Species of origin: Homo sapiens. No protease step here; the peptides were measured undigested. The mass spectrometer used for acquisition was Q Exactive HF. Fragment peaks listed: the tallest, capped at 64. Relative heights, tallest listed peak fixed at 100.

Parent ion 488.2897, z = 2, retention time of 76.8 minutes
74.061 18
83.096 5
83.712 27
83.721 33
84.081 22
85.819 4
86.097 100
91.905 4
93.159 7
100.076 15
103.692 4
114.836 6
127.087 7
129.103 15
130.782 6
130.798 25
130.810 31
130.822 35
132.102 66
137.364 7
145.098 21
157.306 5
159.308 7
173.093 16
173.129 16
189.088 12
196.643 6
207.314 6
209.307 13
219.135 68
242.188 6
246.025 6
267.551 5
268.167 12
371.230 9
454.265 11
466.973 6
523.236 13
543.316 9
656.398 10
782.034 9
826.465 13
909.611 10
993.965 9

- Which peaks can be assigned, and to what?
  132.102	y1
219.135	y2
242.188	b2
371.230	b3
543.316	b5
656.398	b6
454.265	b4-18
826.465	b8-18
74.061	T immonium
84.081	K-17 immonium
86.097	L/I immonium

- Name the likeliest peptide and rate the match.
  KIETALTSL [98%]